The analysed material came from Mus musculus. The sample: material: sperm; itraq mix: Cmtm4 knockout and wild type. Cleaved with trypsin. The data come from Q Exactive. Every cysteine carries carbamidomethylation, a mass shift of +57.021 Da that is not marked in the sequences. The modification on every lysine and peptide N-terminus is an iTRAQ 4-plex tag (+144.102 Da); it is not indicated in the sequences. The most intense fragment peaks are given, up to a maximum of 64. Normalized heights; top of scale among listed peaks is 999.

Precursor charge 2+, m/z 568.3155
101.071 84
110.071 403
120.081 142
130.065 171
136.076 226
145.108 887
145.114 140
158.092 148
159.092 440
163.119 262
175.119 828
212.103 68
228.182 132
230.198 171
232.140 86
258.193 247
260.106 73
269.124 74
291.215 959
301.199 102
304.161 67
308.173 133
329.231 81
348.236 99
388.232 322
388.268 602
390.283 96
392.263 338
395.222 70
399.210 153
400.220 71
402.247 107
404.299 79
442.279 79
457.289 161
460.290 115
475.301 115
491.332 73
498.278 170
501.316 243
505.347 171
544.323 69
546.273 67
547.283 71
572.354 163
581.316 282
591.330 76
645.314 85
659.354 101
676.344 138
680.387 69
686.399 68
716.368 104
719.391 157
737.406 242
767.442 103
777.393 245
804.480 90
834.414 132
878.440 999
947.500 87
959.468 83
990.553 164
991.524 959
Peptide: ITTMQLER
Estimated probability: 0.99
PTMs: only the fixed ones; Molecular formula: C45[13C]3H86N13[15N]O15S; Monoisotopic mass: 1134.6189 Da; Mass error: -2.1 ppm; Backbone bonds with an ion: 7 of 7; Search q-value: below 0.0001
Peak assignments:
| m/z | ion |
|---|---|
| 175.12 | y1 |
| 304.16 | y2 |
| 676.34 | y5 |
| 777.39 | y6 |
| 878.44 | y7 |
| 258.19 | b1 |
| 460.29 | b3 |
| 591.33 | b4 |
| 719.39 | b5 |
| 158.09 | y1-NH3 |
| 400.22 | y3-NH3 |
| 442.28 | b3-H2O |
| 230.20 | a1 |
| 101.07 | imm(Q) |
| 145.11 | intact tag |